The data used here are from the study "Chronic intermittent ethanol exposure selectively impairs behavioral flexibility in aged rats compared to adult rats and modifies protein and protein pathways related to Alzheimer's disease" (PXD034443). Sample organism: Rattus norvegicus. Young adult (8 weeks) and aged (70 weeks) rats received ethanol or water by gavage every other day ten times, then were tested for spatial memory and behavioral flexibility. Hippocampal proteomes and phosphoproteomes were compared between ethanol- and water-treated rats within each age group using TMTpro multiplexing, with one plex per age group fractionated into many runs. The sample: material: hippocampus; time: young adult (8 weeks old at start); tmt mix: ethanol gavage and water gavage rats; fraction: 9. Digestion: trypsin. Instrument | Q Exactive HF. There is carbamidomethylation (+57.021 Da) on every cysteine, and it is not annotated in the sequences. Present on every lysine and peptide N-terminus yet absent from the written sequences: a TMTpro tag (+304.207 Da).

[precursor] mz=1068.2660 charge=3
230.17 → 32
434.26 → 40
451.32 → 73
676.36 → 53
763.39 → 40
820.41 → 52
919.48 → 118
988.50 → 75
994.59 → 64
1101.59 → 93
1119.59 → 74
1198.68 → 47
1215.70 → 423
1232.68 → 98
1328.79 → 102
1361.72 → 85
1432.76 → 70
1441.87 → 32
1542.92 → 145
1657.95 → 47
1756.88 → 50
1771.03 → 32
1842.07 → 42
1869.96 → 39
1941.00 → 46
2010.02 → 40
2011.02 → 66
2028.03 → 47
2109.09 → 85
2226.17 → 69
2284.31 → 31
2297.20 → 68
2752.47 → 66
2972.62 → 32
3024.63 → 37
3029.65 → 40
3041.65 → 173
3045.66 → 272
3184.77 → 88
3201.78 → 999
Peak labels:
* 451.32 = y1
* 1215.70 = y8
* 1328.79 = y9
* 1441.87 = y10
* 1542.92 = y11
* 1657.95 = y12
* 1771.03 = y13
* 1842.07 = y14
* 2284.31 = y18
* 434.26 = b1
* 676.36 = b4
* 763.39 = b5
* 820.41 = b6
* 919.48 = b7
* 1119.59 = b9
* 1232.68 = b10
* 1361.72 = b11
* 1432.76 = b12
* 2752.47 = b24
* 1198.68 = y8-NH3
* 988.50 = b8-H2O
* 1101.59 = b9-H2O
Peptide matches:
* EGNASGVSLLEALDTILPPTRPTDK (99%)
Mods: only the fixed ones
Elemental formula: C128[13C]14H238N32[15N]4O46
Theoretical neutral mass: 3201.7742 Da
Precursor mass error: +0.6 ppm
Share of listed intensity explained: 45%
Measured neutral mass: 3201.776 Da
Order not shown by the fragments: G2-A4, S8-L9, P18-D24